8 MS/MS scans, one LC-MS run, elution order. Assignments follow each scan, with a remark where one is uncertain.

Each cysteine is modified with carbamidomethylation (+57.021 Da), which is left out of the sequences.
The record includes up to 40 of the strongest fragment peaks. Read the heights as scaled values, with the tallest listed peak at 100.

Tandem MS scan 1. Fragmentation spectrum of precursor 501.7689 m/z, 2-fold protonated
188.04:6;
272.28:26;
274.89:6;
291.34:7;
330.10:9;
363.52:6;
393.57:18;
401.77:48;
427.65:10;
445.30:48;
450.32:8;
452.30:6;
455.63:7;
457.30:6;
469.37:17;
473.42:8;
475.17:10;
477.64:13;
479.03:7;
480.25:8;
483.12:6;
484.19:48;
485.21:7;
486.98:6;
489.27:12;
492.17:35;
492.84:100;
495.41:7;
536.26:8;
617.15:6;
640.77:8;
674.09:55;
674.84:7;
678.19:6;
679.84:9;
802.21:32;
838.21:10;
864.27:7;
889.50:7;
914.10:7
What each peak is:
- 617.15: y5
- 674.09: y6
- 802.21: y7
- 401.77: y7^2
- 445.30: y8^2
- 838.21: b8-H2O
- 492.84: precursor-H2O^2
Peptide candidates:
1. LSKGYYGSK (90%)
Formula: C46H71N11O14

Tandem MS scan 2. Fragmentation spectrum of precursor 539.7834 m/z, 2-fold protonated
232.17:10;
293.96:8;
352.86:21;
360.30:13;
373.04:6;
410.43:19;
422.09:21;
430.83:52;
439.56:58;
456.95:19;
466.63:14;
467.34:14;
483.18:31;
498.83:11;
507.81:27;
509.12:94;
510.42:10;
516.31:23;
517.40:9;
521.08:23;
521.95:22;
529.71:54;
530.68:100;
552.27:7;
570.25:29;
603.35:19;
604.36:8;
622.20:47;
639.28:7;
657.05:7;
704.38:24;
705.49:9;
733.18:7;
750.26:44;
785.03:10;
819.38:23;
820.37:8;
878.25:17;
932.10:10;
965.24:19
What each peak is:
- 293.96: y2
- 422.09: y3
- 509.12: y4
- 622.20: y5
- 750.26: y6
- 878.25: y7
- 439.56: y7^2
- 965.24: y8
- 483.18: y8^2
- 570.25: b5
- 657.05: b6
- 733.18: y6-NH3
- 552.27: b5-H2O
- 639.28: b6-H2O
- 530.68: precursor-H2O^2
Peptide candidates:
1. ISQQLSQM(ox)K (99%)
Formula: C44H79N13O16S

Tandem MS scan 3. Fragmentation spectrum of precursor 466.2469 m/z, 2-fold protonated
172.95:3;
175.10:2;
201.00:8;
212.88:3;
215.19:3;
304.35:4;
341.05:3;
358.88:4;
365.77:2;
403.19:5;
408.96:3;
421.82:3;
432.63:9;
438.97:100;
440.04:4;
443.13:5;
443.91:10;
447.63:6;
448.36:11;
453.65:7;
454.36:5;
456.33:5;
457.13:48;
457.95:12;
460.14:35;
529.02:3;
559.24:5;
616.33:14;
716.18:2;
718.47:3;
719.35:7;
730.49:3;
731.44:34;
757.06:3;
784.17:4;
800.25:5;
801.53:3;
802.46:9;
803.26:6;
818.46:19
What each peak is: none made
Peptide candidates: none found

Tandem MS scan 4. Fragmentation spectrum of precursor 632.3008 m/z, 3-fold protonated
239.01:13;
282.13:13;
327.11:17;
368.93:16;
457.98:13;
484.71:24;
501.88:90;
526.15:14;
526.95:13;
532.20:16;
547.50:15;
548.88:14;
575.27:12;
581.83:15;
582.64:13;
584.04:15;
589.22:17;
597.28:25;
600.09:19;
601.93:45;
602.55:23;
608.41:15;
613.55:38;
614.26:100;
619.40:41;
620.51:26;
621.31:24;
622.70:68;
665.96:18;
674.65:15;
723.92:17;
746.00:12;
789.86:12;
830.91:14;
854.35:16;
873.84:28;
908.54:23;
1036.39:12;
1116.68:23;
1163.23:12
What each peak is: none made
Peptide candidates: no peptide assigned

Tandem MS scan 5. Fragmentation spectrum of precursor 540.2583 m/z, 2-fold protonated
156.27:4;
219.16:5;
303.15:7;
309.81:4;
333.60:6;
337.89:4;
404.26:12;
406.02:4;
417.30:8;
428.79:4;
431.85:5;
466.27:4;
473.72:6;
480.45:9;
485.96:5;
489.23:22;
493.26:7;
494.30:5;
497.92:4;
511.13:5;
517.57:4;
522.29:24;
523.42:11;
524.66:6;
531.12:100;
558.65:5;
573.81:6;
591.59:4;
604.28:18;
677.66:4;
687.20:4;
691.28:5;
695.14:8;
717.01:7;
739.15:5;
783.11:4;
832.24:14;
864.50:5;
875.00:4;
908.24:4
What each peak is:
- 303.15: y2
- 489.23: y4
- 604.28: y5
- 864.50: y7
- 531.12: precursor-H2O^2
Peptide candidates:
1. QSLFDGEQR (60%)
2. another sequence or form (40%)

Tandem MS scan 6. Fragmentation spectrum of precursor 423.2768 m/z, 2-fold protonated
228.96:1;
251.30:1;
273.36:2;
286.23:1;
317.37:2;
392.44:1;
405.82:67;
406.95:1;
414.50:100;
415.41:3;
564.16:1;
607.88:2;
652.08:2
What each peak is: none made
Peptide candidates: no confident match

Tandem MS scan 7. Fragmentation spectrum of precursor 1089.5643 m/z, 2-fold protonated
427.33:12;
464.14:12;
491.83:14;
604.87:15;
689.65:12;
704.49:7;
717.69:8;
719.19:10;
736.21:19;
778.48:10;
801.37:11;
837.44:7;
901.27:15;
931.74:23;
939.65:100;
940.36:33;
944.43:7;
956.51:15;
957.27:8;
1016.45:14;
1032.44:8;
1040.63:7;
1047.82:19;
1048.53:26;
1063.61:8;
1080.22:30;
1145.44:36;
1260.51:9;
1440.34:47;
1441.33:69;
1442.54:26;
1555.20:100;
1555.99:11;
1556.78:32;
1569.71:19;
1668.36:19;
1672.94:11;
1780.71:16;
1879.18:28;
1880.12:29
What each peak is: none made
Peptide candidates: not identified

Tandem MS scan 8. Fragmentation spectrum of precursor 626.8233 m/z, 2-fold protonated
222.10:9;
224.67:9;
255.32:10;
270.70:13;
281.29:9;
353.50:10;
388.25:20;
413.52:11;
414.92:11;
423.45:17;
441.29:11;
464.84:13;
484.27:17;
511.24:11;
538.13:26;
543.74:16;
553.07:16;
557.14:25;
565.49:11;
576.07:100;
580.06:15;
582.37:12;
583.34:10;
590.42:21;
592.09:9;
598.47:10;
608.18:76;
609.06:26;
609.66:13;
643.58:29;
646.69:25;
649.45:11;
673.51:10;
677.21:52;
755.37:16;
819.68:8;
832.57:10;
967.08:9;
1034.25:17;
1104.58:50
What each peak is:
- 580.06: y5
- 677.21: y6
- 576.07: b5
- 1034.25: b9
Peptide candidates:
1. IMALM(ox)PFTLAE (45%)
2. IM(ox)ALMPFTLAE (35%)
3. another sequence or form (20%)
These differ only in where the modification sits.

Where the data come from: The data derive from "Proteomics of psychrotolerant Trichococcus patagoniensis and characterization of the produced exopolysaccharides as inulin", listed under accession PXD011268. Sample species: Trichococcus patagoniensis. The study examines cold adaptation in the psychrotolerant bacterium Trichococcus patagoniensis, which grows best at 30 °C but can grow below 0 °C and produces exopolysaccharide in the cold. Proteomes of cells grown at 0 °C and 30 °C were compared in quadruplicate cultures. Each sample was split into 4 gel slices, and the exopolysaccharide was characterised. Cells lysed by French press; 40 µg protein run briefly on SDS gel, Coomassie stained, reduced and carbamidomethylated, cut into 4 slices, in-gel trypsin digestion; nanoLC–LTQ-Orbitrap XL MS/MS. Sample conditions: strain: DSM 18806T; material: cells; treatment: growth at 30 °C; extract: French press lysate, in-gel tryptic digest; fraction: gel slice d. The peptides come from proteins digested with trypsin. The fragments were produced by CID. Low-resolution MS/MS; allow 0.5 m/z on fragment masses.